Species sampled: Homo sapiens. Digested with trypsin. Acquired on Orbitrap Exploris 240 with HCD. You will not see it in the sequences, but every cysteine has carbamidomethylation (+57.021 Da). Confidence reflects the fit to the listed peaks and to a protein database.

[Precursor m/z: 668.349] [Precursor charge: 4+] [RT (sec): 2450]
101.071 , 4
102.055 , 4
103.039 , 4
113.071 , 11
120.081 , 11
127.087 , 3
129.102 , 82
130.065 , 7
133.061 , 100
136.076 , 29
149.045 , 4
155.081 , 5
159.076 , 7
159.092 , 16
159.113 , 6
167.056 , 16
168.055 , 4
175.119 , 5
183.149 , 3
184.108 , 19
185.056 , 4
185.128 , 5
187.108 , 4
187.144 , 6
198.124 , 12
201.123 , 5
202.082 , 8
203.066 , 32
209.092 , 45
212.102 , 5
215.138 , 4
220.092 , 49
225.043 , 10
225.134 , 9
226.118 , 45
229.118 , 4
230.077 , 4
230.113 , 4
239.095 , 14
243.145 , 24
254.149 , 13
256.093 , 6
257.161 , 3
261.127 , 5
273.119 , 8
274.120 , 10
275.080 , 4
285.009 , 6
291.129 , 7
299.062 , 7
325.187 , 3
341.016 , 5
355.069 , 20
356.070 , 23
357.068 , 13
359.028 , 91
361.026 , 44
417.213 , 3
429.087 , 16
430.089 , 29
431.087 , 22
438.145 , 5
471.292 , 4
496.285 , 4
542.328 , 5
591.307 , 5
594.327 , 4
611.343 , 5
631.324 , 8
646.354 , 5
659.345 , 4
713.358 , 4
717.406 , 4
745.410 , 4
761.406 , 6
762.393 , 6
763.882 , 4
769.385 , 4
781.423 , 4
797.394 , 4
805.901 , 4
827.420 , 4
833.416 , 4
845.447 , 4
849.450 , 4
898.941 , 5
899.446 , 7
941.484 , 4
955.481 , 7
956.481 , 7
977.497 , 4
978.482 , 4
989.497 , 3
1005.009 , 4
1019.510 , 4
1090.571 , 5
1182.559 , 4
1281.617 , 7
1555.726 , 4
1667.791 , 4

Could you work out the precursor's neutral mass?
Neutral mass = 4 × (m/z − 1.00728) = 2669.367 Da.

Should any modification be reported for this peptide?
No, there is none to report.

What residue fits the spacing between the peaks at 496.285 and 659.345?
Delta = 163.060; match: tyrosine (Y) (residue mass 163.063).

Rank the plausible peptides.
#1 NKPGVYTKVCNYVSWIKQTIASN: 99%

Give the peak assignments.
imm(Q) at 101.071, b2-H2O 2+ at 113.071, y1 at 133.061, imm(Y) at 136.076, imm(W) at 159.092, y2-H2O at 202.082, y2-NH3 at 203.066, y2 at 220.092, b2-H2O at 225.134, b2-NH3 at 226.118, b2 at 243.145, int(PGV) at 254.149, y3-H2O at 273.119, y3 at 291.129, int(PGVY) at 417.213, int(CNY) at 438.145, int(IKQT) at 471.292, b5 at 496.285, b11 2+ at 631.324, int(PGVYTK) at 646.354, b6 at 659.345, y7 at 761.406, b13 2+ at 762.393, b14-NH3 2+ at 797.394, b14 2+ at 805.901, y14-H2O 2+ at 833.416, b15 2+ at 898.941, b15 2+ isotope at 899.446, b16 2+ at 955.481